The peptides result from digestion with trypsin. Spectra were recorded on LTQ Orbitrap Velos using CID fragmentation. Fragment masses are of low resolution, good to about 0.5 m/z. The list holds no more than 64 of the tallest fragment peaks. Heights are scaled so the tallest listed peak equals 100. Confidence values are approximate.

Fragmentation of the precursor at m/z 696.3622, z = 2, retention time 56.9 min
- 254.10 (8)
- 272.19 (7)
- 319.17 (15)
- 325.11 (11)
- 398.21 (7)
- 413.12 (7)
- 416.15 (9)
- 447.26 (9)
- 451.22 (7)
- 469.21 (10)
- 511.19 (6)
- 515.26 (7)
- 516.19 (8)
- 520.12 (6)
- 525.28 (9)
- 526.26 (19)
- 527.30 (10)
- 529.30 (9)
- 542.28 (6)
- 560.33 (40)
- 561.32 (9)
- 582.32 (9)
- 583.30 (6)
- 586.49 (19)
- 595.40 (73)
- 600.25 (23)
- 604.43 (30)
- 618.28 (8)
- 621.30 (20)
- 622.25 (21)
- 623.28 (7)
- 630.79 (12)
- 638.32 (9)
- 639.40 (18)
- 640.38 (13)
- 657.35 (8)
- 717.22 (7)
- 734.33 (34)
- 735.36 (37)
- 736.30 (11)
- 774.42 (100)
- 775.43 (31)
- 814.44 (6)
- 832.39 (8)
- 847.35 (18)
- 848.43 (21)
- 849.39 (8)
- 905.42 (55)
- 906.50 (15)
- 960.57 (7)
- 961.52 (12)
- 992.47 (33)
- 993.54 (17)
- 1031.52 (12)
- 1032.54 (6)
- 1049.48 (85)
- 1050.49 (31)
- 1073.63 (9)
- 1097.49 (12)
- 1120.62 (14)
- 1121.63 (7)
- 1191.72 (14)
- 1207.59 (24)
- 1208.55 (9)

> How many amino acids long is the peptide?
Residue count: 14.

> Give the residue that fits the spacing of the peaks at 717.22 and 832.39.
A difference of 115.17 is observed; it matches aspartate (D), residue mass 115.03.

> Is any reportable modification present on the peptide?
No, nothing to report.

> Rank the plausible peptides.
* LASAGSMVDLQTAK - secure

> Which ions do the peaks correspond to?
| m/z | ion |
|---|---|
| 319.17 | y3+ |
| 447.26 | y4+ |
| 560.33 | y5+ |
| 774.42 | y7+ |
| 905.42 | y8+ |
| 992.47 | y9+ |
| 1049.48 | y10+ |
| 525.28 | y10++ |
| 1120.62 | y11+ |
| 1207.59 | y12+ |
| 604.43 | y12++ |
| 272.19 | b3+ |
| 618.28 | b7+ |
| 717.22 | b8+ |
| 832.39 | b9+ |
| 1073.63 | b11+ |
| 542.28 | y5-H2O+ |
| 657.35 | y6-H2O+ |
| 1031.52 | y10-H2O+ |
| 595.40 | y12-H2O++ |
| 254.10 | b3-H2O+ |
| 325.11 | b4-H2O+ |
| 469.21 | b6-H2O+ |
| 600.25 | b7-H2O+ |
| 814.44 | b9-H2O+ |
| 561.32 | y5+ 13C |
| 775.43 | y7+ 13C |
| 906.50 | y8+ 13C |
| 993.54 | y9+ 13C |
| 1050.49 | y10+ 13C |
| 1121.63 | y11+ 13C |
| 1208.55 | y12+ 13C |

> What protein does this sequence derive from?
DNA-directed RNA polymerase subunit beta' (rpoC, Q5ZZS2, Mesomycoplasma hyopneumoniae), residues 1061 to 1074.

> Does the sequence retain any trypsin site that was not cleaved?
It has none.

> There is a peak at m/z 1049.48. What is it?
m/z 1049.48 is due to y10+, that is, the last 10 residues (GSMVDLQTAK), charge 1+.